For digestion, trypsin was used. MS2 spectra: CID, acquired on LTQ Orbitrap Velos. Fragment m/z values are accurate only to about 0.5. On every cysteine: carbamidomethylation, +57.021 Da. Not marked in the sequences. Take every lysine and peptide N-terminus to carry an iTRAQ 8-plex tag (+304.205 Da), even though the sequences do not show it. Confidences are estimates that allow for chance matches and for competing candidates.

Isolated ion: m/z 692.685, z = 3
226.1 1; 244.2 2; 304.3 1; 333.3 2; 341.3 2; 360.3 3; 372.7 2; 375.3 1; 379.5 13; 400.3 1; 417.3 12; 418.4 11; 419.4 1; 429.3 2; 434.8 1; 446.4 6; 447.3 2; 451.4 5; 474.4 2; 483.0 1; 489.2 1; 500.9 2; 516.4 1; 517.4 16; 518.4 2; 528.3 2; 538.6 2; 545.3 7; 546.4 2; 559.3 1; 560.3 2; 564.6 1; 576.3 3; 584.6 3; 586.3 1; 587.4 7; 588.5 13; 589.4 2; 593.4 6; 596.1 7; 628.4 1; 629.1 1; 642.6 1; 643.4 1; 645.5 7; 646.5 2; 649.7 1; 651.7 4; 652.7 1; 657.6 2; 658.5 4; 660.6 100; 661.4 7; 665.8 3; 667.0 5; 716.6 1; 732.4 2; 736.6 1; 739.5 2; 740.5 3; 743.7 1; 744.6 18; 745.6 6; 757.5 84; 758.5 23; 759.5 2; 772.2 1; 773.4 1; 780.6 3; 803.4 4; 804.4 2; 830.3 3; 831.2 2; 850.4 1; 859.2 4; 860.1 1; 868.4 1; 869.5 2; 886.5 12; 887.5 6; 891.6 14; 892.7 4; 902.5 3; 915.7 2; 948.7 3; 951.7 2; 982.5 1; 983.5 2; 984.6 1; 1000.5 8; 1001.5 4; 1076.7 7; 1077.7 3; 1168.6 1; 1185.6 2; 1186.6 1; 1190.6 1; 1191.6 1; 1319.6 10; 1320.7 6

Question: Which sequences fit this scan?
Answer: LVAGVM(ox)GQNEPDQGGQR
Match probability: 99%

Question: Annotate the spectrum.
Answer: 360.3 is y3, 379.5 is y7²⁺, 417.3 is y4, 500.9 is y9²⁺, 517.4 is b2, 518.4 is b2+i, 545.3 is y5, 546.4 is y5+i, 588.5 is b3, 589.4 is b3+i, 593.4 is y11²⁺, 596.1 is b9²⁺, 645.5 is b4, 646.5 is b4+i, 660.6 is b10²⁺, 667.0 is y12²⁺, 739.5 is y7-H2O, 740.5 is y7-NH3, 744.6 is b5, 745.6 is b5+i, 757.5 is y7, 758.5 is y7+i, 780.6 is y15²⁺, 859.2 is b14²⁺, 886.5 is y8, 891.6 is b6, 892.7 is b6+i, 948.7 is b7, 951.7 is b16²⁺, 983.5 is y9-NH3, 984.6 is y9-NH3+i, 1000.5 is y9, 1001.5 is y9+i, 1076.7 is b8, 1077.7 is b8+i, 1185.6 is y11, 1186.6 is y11+i, 1319.6 is b10, 1320.7 is b10+i

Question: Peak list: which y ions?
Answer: y3, y4, y5, y7, y8, y9, y11, y12 and y15.